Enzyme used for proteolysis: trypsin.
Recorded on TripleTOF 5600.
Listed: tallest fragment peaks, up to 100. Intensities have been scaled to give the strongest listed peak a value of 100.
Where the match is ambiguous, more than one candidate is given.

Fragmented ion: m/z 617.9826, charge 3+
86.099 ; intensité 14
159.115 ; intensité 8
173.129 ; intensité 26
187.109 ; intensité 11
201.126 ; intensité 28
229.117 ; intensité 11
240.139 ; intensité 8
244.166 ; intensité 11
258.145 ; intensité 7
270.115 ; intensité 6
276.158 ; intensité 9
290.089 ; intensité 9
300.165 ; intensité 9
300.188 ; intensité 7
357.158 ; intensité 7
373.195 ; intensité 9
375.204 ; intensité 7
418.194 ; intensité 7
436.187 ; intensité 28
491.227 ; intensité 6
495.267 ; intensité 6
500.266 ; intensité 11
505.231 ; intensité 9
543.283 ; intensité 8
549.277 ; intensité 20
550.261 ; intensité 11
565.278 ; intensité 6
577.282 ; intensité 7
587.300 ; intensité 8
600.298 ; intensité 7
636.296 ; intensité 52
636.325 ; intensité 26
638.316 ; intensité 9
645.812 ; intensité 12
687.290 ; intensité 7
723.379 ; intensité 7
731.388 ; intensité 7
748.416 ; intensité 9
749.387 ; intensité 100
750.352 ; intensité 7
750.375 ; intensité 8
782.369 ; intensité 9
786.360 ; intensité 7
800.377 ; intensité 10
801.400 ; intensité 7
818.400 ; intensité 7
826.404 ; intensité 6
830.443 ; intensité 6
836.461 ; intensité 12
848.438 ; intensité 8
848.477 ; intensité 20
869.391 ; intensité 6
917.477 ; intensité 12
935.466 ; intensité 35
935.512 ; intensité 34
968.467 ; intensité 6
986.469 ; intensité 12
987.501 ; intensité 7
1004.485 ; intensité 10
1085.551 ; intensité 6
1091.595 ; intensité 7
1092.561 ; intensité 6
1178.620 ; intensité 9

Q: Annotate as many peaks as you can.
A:
m/z 276.158: y2+ +EK
m/z 436.187: y3+ +C(cam)
m/z 549.277: y4+ +L
m/z 636.296: y5+ +S
m/z 749.387: y6+ +L
m/z 375.204: y6++
m/z 848.438: y7+ +V
m/z 1091.595: y10+ +GVS
m/z 1178.620: y11+ +S
m/z 826.404: y16++
m/z 201.126: b2+ +SL
m/z 300.188: b3+ +V
m/z 500.266: b5+ +EA
m/z 587.300: b6+ +S
m/z 818.400: b9+ +SSG
m/z 1004.485: b11+ +VS
m/z 258.145: y2-H2O+
m/z 731.388: y6-H2O+
m/z 830.443: y7-H2O+
m/z 917.477: y8-H2O+
m/z 800.377: b9-H2O+
m/z 986.469: b11-H2O+
m/z 1085.551: b12-H2O+
m/z 173.129: a2+
m/z 187.109: internal VS
m/z 229.117: internal VE
m/z 86.099: Imm-L/I

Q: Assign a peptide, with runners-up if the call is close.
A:
- SLVEASSSGVSVLSLC(cam)EK: near certain

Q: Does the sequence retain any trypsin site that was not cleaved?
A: None.